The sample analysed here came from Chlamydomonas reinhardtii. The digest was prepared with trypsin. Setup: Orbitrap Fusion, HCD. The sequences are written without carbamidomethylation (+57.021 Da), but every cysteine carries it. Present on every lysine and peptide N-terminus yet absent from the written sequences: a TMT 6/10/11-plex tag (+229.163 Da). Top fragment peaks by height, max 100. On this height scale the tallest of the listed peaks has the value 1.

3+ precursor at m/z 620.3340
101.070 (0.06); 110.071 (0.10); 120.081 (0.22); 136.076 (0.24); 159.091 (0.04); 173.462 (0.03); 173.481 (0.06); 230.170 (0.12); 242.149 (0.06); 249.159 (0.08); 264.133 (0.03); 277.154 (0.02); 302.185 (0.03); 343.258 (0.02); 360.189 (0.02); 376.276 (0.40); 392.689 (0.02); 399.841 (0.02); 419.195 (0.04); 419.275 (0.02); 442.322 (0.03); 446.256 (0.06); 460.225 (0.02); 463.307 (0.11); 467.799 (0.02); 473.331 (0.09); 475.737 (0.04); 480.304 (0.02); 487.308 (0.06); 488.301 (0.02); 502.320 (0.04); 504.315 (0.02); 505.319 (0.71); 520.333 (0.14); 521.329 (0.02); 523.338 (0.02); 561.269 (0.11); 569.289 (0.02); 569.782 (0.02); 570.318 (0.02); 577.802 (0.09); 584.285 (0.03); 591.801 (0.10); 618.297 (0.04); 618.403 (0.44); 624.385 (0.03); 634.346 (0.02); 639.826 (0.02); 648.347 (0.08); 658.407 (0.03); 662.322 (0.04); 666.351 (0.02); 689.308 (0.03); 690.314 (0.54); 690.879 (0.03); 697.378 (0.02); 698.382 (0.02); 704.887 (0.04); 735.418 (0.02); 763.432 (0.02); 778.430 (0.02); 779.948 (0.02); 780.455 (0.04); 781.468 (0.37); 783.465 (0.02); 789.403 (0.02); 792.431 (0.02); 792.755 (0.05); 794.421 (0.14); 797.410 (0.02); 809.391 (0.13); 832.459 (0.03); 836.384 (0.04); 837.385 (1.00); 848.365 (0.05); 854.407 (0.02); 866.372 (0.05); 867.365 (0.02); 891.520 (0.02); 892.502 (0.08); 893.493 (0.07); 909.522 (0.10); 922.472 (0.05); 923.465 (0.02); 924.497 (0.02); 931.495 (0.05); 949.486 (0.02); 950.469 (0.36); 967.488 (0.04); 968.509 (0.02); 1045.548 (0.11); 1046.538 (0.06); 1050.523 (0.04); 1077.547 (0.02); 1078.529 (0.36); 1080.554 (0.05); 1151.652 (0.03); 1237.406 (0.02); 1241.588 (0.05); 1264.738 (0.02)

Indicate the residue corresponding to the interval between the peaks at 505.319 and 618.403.
gap=113.084; residue=leucine or isoleucine (L/I); residue mass=113.084

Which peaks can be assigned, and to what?
101.07 (Q immonium), 120.08 (F immonium), 136.08 (Y immonium), 230.17 (cleaved tag), 242.15 (internal-LQ), 249.16 (internal-YI-CO), 277.15 (internal-YI), 376.28 (y1), 487.31 (y2-H2O), 505.32 (y2), 561.27 (b3), 618.40 (y3), 662.32 (a4), 690.31 (b4), 781.47 (y4), 809.39 (a5), 837.39 (b5), 891.52 (y5-H2O), 892.50 (y5-NH3), 909.52 (y5), 922.47 (a6), 950.47 (b6), 1078.53 (b7), 1241.59 (b8)

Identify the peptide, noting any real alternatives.
1. SEDEFLQYIEK, probability 0.99

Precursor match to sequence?
The deviation from the calculated m/z of 620.3328 is +1.9 ppm.

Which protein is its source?
Methyltransferase FkbM domain-containing protein (CHLRE_09g386756v5, A0A2K3DCH6), residues 187 to 197.

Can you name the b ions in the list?
b3, b4, b5, b6, b7 and b8.